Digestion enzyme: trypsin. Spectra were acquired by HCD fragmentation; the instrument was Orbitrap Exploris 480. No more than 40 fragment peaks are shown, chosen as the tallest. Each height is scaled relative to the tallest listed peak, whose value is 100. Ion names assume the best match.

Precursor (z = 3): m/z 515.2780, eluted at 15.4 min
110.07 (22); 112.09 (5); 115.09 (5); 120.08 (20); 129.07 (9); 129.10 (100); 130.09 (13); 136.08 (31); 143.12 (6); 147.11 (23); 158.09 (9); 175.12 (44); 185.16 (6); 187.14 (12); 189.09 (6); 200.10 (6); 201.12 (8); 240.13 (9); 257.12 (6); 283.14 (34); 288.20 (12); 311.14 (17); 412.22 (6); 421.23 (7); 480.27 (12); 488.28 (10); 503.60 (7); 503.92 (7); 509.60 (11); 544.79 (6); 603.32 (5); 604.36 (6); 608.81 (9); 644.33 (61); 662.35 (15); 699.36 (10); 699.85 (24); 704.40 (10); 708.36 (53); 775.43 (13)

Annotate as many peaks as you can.
175.12 -> y1, 288.20 -> y2, 488.28 -> y4, 480.27 -> y8²⁺, 544.79 -> y9²⁺, 608.81 -> y10²⁺, 644.33 -> y11²⁺, 708.36 -> y12²⁺, 158.09 -> y1-NH3, 699.36 -> y12-H2O²⁺, 699.85 -> y12-NH3²⁺, 240.13 -> b2-NH3, 120.08 -> b2-H2O²⁺, 509.60 -> parent-NH3³⁺, 200.10 -> int(QA), 201.12 -> int(SI), 112.09 -> imm. R-NH3

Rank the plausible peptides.
KQAQESIRDEALR
ID confidence: 0.99